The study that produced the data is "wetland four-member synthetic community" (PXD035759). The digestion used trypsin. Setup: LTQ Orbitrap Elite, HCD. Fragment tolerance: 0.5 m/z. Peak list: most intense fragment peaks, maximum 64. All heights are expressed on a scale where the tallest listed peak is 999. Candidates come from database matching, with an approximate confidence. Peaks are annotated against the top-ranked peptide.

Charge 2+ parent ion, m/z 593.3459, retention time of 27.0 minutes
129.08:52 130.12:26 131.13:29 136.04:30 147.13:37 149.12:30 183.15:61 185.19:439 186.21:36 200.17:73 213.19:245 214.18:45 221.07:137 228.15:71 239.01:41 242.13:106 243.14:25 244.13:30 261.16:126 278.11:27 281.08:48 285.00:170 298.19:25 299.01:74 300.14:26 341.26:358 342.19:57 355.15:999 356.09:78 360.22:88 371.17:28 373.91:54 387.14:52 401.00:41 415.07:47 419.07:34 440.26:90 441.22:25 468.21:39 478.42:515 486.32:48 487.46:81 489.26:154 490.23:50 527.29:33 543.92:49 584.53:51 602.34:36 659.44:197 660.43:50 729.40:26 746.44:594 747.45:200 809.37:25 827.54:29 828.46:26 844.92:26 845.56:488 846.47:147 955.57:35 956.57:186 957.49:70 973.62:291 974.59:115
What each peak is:
129.08  y1-H2O+
147.13  y1+
185.19  a2+
213.19  b2+
244.13  y2-NH3+
261.16  y2+
341.26  b3+
360.22  y3+
440.26  b4+
441.22  b4+ iso1
478.42  y9-H2O++
487.46  y9++
489.26  y4+
490.23  y4+ iso1
527.29  b5+
543.92  y10++
602.34  y5+
659.44  y6+
660.43  y6+ iso1
729.40  y7-NH3+
746.44  y7+
747.45  y7+ iso1
809.37  b8-NH3+
827.54  y8-H2O+
845.56  y8+
846.47  y8+ iso1
955.57  y9-H2O+
956.57  y9-NH3+
957.49  y9-NH3+ iso1
973.62  y9+
974.59  y9+ iso1
Peptide call: VLQVSGIEVNK - 0.99
Molecular formula: C52H92N14O17
Theoretical neutral mass: 1184.6765 Da
Error: +0.6 ppm
Share of listed intensity explained: 65%
Backbone bonds with an ion: 10 of 10
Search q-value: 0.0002
Precursor neutral mass: 1184.677 Da
Residues whose order the peaks leave open: none